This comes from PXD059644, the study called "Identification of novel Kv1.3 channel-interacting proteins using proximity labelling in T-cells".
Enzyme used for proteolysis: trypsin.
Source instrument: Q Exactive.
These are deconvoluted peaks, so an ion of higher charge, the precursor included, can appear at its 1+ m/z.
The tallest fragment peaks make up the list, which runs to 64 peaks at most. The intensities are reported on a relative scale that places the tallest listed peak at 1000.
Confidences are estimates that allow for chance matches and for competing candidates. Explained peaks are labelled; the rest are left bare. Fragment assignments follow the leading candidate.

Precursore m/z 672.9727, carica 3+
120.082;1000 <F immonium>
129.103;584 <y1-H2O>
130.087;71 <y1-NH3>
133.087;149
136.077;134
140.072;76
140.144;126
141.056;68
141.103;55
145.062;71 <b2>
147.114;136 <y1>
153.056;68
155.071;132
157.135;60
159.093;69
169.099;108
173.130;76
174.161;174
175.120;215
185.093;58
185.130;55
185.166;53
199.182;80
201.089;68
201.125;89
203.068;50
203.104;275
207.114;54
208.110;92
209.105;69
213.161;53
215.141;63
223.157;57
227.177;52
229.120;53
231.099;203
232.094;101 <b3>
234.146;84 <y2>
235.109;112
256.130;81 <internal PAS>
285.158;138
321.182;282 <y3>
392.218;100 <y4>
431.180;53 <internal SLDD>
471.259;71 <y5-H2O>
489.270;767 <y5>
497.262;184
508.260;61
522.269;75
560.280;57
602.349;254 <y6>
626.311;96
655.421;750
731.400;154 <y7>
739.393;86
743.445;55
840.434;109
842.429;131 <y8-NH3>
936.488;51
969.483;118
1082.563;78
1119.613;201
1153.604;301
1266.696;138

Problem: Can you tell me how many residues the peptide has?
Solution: 19 residues in total.

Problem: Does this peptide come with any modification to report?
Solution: No modification to report.

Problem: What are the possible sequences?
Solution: SGSLDDSFSDFQELPASSK
Probability correct: 0.99

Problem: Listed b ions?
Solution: b2 and b3.

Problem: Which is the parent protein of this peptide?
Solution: Synergin gamma (SYNRG, Q9UMZ2), residues 467 to 485.

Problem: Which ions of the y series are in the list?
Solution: y1, y2, y3, y4, y5, y6 and y7.